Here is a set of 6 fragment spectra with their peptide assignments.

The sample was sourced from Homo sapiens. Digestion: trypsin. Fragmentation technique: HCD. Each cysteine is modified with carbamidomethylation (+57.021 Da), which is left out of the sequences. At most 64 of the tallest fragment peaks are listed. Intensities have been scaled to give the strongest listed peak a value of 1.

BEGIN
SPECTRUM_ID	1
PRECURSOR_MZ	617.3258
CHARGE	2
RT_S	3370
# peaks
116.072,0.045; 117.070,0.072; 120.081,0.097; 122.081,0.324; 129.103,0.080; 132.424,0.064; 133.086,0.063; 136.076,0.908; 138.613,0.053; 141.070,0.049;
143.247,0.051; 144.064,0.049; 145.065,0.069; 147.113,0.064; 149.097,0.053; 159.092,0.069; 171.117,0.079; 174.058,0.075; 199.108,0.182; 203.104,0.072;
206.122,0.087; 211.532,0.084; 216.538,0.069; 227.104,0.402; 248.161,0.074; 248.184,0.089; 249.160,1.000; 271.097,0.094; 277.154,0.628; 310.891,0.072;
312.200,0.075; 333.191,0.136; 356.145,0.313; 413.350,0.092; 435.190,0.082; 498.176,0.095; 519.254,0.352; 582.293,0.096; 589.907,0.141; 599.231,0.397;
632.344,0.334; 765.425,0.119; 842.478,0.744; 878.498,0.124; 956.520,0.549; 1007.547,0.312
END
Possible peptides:
1. YLNPLLGEWK selected as M+1, probability 85%
2. YLN[Deamidated]PLLGEWK, probability 5%
Either deamidation, or the instrument picked a heavier isotope.
Labelled peaks (top candidate): 147.113: y1, 333.191: y2, 519.254: y4, 632.344: y5, 842.478: y7, 956.520: y8, 277.154: b2, 129.103: y1-H2O, 249.160: a2, 136.076: Imm-Y, 159.092: Imm-W

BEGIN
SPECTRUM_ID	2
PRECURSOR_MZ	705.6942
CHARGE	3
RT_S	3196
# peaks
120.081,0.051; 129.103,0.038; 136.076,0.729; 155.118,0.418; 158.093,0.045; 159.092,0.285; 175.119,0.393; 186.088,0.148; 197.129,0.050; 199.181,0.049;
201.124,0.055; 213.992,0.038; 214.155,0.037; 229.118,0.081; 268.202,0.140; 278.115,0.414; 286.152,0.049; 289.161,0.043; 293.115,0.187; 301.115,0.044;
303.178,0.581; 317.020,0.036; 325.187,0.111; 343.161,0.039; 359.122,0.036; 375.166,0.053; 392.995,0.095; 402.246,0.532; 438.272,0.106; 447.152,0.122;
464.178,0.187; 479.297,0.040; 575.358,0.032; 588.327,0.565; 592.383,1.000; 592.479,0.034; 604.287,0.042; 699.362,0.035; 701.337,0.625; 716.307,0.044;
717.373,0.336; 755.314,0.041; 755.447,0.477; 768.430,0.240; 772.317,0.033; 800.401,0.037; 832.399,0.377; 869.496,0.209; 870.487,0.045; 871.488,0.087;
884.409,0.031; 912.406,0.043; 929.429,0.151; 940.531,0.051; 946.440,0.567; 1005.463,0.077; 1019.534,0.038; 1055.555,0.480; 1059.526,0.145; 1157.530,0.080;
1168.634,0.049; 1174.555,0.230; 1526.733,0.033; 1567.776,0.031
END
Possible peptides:
1. [Acetyl]-IIPGGIYNADLNDEWVQR, probability 90%
Labelled peaks: 175.119: y1, 303.178: y2, 402.246: y3, 588.327: y4, 717.373: y5, 832.399: y6, 946.440: y7, 1059.526: y8, 1174.555: y9, 158.093: y1-NH3, 286.152: y2-NH3, 699.362: y5-H2O, 1157.530: y9-NH3, 575.358: b6-H2O, 186.088: internal NA, 201.124: internal DL-CO, 229.118: internal DL, 278.115: internal YN, 301.115: internal NAD, 325.187: internal IPGG, 343.161: internal DLN, 359.122: internal NDE, 464.178: internal YNAD, 136.076: Imm-Y, 159.092: Imm-W

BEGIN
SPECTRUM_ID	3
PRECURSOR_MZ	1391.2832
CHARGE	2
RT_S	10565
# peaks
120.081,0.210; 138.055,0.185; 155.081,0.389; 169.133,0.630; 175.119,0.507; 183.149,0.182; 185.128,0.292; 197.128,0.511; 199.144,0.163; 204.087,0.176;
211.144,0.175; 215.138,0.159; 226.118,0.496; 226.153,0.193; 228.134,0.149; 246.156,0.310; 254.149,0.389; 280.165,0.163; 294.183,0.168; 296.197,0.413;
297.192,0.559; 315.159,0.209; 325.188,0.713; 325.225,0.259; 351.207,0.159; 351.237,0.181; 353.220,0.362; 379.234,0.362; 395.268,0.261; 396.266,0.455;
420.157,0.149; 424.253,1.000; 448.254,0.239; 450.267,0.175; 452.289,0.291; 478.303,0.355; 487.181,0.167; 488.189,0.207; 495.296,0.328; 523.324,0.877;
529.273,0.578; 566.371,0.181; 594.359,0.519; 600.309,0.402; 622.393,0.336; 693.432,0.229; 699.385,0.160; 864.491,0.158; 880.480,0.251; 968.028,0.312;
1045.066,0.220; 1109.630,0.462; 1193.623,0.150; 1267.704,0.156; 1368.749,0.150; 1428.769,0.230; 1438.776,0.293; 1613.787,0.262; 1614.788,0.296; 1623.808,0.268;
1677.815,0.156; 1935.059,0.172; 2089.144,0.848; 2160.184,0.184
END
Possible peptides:
1. AGPVVVVAPGPPVTTATSAPVTLVAPGEAR, probability 99%
Labelled peaks: 175.119: y1, 246.156: y2, 529.273: y5, 600.309: y6, 699.385: y7, 1109.630: y11, 1267.704: y13, 1368.749: y14, 1935.059: y20, 968.028: y20++, 2089.144: y22, 1045.066: y22++, 2160.184: y23, 226.118: b3, 325.188: b4, 424.253: b5, 523.324: b6, 622.393: b7, 693.432: b8, 297.192: a4, 155.081: internal GP, 169.133: internal PV-CO, 197.128: internal PV, 199.144: internal VV, 215.138: internal TL, 254.149: internal GPV, 294.183: internal PPV, 296.197: internal PVV, 353.220: internal GPVV, 395.268: internal PVVV, 448.254: internal PGPPV

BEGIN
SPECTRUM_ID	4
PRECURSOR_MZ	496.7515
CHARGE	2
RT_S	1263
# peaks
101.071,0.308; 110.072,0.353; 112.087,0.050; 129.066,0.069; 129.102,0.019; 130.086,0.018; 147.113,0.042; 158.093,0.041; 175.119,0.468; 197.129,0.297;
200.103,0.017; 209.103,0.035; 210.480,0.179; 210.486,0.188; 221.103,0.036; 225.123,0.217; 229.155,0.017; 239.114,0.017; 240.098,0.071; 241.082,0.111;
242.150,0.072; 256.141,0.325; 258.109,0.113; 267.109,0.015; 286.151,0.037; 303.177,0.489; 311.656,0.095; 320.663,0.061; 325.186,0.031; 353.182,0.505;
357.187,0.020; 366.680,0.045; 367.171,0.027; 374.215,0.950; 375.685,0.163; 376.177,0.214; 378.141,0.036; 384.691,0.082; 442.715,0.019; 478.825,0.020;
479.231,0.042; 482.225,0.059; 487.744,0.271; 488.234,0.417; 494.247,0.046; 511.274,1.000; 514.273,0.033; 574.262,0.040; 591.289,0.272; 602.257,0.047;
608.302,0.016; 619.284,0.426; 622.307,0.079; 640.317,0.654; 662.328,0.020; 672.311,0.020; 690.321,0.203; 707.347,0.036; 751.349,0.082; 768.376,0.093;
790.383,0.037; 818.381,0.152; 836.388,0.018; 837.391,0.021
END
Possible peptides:
1. [Gln->pyro-Glu]-QLQEHAQR, probability 99%
Labelled peaks: 175.119: y1, 303.177: y2, 374.215: y3, 511.274: y4, 256.141: y4++, 640.317: y5, 320.663: y5++, 768.376: y6, 384.691: y6++, 225.123: b2, 353.182: b3, 482.225: b4, 619.284: b5, 690.321: b6, 818.381: b7, 158.093: y1-NH3, 286.151: y2-NH3, 357.187: y3-NH3, 494.247: y4-NH3, 622.307: y5-H2O, 311.656: y5-H2O++, 751.349: y6-NH3, 375.685: y6-H2O++, 376.177: y6-NH3++, 602.257: b5-NH3, 672.311: b6-H2O, 197.129: a2, 325.186: a3, 591.289: a5, 662.328: a6, 790.383: a7, 487.744: precursor-H2O++, 488.234: precursor-NH3++, 200.103: internal AQ, 209.103: internal HA, 239.114: internal EH-CO, 240.098: internal QE-H2O, 242.150: internal LQ, 258.109: internal QE, 267.109: internal EH, 101.071: Imm-Q, 110.072: Imm-H, 112.087: Imm-R-NH3

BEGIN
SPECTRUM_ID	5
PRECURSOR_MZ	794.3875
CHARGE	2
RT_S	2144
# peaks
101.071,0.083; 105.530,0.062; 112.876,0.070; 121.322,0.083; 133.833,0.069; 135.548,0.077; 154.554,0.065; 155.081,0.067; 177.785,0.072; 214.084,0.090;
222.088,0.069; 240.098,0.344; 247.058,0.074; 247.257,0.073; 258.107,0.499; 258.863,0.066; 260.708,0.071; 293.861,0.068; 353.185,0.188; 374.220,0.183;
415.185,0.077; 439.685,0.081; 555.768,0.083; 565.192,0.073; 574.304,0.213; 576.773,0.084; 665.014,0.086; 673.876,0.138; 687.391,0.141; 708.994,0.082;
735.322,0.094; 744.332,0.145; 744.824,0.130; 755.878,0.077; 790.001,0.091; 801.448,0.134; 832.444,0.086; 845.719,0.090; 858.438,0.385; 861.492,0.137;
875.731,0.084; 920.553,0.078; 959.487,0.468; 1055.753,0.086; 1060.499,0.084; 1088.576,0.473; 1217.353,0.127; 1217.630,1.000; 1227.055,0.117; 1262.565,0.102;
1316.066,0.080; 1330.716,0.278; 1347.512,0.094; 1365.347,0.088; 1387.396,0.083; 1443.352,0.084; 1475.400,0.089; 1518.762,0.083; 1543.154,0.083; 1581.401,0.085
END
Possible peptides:
1. [Acetyl]-NTIEETGNLAEQAR, probability 90%
Labelled peaks: 374.220: y3, 574.304: y5, 687.391: y6, 858.438: y8, 959.487: y9, 258.107: b2, 240.098: b2-H2O, 353.185: b3-H2O, 101.071: Imm-Q

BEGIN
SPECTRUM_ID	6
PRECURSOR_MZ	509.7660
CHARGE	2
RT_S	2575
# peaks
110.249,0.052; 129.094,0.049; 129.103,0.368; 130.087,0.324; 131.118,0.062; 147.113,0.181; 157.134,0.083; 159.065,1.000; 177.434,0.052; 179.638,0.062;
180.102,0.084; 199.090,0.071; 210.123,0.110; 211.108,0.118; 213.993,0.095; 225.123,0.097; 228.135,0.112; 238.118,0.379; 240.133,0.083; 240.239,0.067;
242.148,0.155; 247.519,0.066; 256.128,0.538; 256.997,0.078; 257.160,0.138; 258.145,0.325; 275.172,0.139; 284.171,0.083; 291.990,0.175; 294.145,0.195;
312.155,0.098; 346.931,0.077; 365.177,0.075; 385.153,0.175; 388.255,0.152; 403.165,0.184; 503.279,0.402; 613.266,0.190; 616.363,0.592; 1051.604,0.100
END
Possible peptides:
1. [Carbamyl]-N[Deamidated]LMIDIQK, probability 99%
Labelled peaks: 147.113: y1, 275.172: y2, 388.255: y3, 503.279: y4, 616.363: y5, 403.165: b3, 129.103: y1-H2O, 130.087: y1-NH3, 257.160: y2-H2O, 258.145: y2-NH3, 385.153: b3-H2O, 613.266: b5-H2O